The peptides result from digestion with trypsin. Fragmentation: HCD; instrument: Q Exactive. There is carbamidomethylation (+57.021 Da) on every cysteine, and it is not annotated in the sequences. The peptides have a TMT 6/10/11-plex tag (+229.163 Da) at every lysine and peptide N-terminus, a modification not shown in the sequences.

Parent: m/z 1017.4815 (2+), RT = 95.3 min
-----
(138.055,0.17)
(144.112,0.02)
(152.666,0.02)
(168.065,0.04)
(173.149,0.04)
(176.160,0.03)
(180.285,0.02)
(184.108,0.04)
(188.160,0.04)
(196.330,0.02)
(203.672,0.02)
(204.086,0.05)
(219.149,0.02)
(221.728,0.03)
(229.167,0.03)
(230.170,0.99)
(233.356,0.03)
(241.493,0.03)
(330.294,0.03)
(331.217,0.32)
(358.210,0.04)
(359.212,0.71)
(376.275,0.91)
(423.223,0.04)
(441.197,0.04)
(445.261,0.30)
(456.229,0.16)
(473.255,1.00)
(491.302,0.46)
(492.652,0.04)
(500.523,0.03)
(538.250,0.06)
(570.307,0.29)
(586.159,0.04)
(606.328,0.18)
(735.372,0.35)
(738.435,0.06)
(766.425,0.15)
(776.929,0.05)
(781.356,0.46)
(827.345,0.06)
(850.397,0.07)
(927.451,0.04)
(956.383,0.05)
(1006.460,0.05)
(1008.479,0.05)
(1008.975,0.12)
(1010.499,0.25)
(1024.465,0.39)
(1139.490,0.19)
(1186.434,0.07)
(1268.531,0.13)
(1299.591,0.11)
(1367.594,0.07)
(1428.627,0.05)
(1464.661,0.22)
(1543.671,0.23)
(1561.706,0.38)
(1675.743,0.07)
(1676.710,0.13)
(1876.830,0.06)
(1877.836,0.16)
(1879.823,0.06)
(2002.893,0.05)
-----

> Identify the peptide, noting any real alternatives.
ENPPVEDSSDEDDK
Certainty: 99%

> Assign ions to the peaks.
376.275 (y1), 491.302 (y2), 606.328 (y3), 735.372 (y4), 850.397 (y5), 1024.465 (y7), 1139.490 (y8), 1268.531 (y9), 1367.594 (y10), 1464.661 (y11), 1561.706 (y12), 781.356 (y12^2), 1675.743 (y13), 359.212 (b1), 473.255 (b2), 570.307 (b3), 766.425 (b5), 1010.499 (b7), 1299.591 (b10), 1428.627 (b11), 1543.671 (b12), 1006.460 (y7-H2O), 456.229 (b2-NH3), 331.217 (a1), 445.261 (a2), 738.435 (a5), 1008.479 (prec-H2O^2), 1008.975 (prec-NH3^2), 423.223 (int(PPVE)), 441.197 (int(PVED)), 538.250 (int(PPVED)), 230.170 (cleaved tag)

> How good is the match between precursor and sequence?
The computed m/z is 1017.4812; the error is therefore +0.3 ppm.

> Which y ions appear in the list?
y1, y2, y3, y4, y5, y7, y8, y9, y10, y11, y12 and y13.

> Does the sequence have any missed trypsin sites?
No, none.